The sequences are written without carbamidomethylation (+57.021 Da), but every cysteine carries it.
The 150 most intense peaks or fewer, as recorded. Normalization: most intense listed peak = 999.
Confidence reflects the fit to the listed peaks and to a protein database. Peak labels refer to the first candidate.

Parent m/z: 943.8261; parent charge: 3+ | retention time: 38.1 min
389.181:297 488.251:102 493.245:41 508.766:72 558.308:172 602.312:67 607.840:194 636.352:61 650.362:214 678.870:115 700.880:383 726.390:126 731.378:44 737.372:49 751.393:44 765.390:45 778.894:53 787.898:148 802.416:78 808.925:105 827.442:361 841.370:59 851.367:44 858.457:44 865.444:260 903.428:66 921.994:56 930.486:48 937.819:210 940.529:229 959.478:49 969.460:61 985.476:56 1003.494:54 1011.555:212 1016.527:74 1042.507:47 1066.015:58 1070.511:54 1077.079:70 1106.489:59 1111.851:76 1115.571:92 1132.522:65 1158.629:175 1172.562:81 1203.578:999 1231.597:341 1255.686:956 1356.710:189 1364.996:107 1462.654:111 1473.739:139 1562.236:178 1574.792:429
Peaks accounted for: 726.39 y7, 827.44 y8, 940.53 y9, 1011.56 y10, 1158.63 y11, 1255.69 y12, 1356.71 y13, 678.87 y13^2, 841.37 b7, 969.46 b8, 1132.52 b9, 1231.60 b10, 1473.74 b12, 737.37 b12^2, 1574.79 b13, 787.90 b13^2, 921.99 y17-18^2, 778.89 b13-18^2, 1115.57 b20-18^2, 937.82 precursor-18^3
Suggested sequence: IGDQTYYKYVLETPFALTGSHNLAK 0.90
Modified residues: none; Chemical formula: C131H197N31O39; Mass error: +6.3 ppm; Bond coverage: 11 of 24; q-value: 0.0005; Source protein: PsbP domain-containing protein 6, chloroplastic (PPD6, Q9LXX5); Position in protein: 202-226; Measured neutral mass: 2828.456 Da; Order not fixed by the main ion series: I1-Y7, L11-E12, G19-K25

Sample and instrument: Sample organism: Arabidopsis thaliana. The sample: strain: Col-0; time: 2.5 weeks growth; medium: soil, 16 hour photoperiod. Protease used: trypsin. Instrument used: Q Exactive.